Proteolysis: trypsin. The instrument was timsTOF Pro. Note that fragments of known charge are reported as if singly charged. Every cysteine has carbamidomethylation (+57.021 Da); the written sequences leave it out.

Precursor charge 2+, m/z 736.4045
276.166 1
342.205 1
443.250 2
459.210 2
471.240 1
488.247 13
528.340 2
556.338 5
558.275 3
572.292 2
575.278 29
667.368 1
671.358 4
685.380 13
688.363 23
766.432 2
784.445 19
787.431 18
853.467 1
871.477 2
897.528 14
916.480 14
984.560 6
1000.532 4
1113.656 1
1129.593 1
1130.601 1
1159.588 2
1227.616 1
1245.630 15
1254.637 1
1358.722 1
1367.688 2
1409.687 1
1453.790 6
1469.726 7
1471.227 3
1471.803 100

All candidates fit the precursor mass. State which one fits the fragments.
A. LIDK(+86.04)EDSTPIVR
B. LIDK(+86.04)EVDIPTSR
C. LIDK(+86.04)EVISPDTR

(C)

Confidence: highly likely
Ions assigned:
- y_2, 276.166
- b_3, 342.205
- int(IDK(+86.04)), 443.250
- int(DK(+86.04)E), 459.210
- y_4, 488.247
- a_4, 528.340
- b_4, 556.338
- int(DK(+86.04)EV), 558.275
- int(IDK(+86.04)E), 572.292
- y_5, 575.278
- b_5-18, 667.368
- b_5, 685.380
- y_6, 688.363
- b_6-18, 766.432
- b_6, 784.445
- y_7, 787.431
- b_7, 897.528
- y_8, 916.480
- b_8, 984.560
- y_9, 1130.601
- y_10-18, 1227.616
- y_10, 1245.630
- y_11, 1358.722
- p, 1471.803